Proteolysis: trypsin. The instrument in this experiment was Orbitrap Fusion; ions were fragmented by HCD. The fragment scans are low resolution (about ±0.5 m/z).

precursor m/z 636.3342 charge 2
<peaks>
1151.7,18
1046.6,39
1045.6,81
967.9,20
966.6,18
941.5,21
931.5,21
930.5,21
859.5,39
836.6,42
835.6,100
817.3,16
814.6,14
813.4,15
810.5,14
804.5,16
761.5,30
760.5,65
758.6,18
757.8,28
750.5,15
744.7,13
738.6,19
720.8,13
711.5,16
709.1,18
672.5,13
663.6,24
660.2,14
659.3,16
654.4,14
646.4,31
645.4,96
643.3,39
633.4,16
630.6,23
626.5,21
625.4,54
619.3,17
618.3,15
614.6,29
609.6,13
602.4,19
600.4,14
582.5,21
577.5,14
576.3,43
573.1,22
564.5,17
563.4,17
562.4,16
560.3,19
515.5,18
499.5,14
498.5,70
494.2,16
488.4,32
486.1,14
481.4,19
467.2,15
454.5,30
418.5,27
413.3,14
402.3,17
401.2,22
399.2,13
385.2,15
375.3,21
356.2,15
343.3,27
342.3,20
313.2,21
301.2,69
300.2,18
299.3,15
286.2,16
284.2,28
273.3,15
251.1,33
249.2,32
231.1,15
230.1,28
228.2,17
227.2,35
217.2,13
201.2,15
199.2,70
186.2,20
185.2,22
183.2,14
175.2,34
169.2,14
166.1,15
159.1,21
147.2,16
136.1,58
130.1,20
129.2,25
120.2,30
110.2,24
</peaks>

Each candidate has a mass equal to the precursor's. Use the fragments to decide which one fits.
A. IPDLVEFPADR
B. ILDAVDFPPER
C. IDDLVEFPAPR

Answer B: ILDAVDFPPER.

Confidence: 0.99
Fragment annotation:
| m/z | ion |
|---|---|
| 120.2 | immonium F |
| 175.2 | y1+ |
| 199.2 | a2+ |
| 227.2 | b2+ |
| 286.2 | y2-H2O+ |
| 342.3 | b3+ |
| 401.2 | y3+ |
| 413.3 | b4+ |
| 481.4 | y4-NH3+ |
| 498.5 | y4+ |
| 499.5 | y4+ isotope |
| 645.4 | y5+ |
| 646.4 | y5+ isotope |
| 760.5 | y6+ |
| 761.5 | y6+ isotope |
| 859.5 | y7+ |
| 930.5 | y8+ |
| 1045.6 | y9+ |
| 1046.6 | y9+ isotope |